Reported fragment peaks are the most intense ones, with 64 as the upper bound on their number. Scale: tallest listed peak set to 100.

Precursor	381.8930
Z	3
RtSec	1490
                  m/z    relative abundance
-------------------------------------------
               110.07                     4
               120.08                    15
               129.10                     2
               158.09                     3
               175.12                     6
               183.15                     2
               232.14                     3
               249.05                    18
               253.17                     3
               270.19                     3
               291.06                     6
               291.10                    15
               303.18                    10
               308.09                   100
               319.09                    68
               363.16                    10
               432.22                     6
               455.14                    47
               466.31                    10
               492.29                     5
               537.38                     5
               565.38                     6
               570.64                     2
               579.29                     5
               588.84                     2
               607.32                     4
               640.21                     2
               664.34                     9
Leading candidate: IRPVVFEAGR
Match confidence: confident, 99%
Other contenders: none close
PTMs: none; Molecular formula: C52H86N16O13; Precursor error: +1.0 ppm; Observed mass: 1142.657 Da
Annotated peaks:
120.08,Imm-F
466.31,b4
303.18,y3
565.38,b5
175.12,y1
432.22,y4
579.29,y5
537.38,a5
253.17,b2-NH3
158.09,y1-NH3
270.19,b2
232.14,y2

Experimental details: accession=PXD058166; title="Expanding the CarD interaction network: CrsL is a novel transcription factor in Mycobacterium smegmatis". Organism: Mycolicibacterium smegmatis. The digesting enzyme was trypsin. Mass spectrometer: Orbitrap Fusion Lumos. Fragmentation method: HCD.